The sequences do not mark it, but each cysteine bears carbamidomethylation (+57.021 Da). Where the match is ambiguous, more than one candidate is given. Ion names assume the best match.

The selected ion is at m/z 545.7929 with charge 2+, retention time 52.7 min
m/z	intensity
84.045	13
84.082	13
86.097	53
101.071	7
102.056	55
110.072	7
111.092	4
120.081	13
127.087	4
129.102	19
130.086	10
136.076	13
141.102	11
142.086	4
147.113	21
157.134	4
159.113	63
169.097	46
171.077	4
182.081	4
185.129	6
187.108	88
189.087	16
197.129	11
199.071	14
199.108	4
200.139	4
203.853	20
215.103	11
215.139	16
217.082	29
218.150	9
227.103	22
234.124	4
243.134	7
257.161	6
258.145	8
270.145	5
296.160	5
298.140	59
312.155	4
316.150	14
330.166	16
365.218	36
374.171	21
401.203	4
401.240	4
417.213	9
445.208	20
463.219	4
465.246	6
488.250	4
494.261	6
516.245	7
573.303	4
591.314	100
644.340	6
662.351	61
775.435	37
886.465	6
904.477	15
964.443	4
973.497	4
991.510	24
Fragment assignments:
Imm-E-H2O	84.05
Imm-K-NH3	84.08
Imm-L/I	86.10
Imm-E	102.06
Imm-F	120.08
y1-H2O	129.10
y1-NH3	130.09
y1	147.11
int. IA-CO	157.13
a2	159.11
b2-H2O	169.10
int. IA	185.13
b2	187.11
int. SE-CO	189.09
int. SE-H2O	199.07
int. PE-CO	199.11
y2-H2O	200.14
int. EI-CO	215.14
int. SE	217.08
y2	218.15
int. PE	227.10
int. EI	243.13
y5++	296.16
b3-H2O	298.14
int. SEI-H2O	312.16
b3	316.15
int. SEI	330.17
y3	365.22
int. PEF	374.17
int. SEIA	401.20
int. APEF	445.21
y4	494.26
y5-H2O	573.30
y5	591.31
y6-H2O	644.34
y6	662.35
y7	775.44
y8-H2O	886.47
y8	904.48
y9-H2O	973.50
y9	991.51
First choice: VSEIAPEFAK
Confidence: 99%
Other contenders: none
Modified residues: none | Molecular formula: C50H79N11O16 | Error: +0.6 ppm

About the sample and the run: Peptides were generated by digestion with trypsin. Spectrometer: Q Exactive.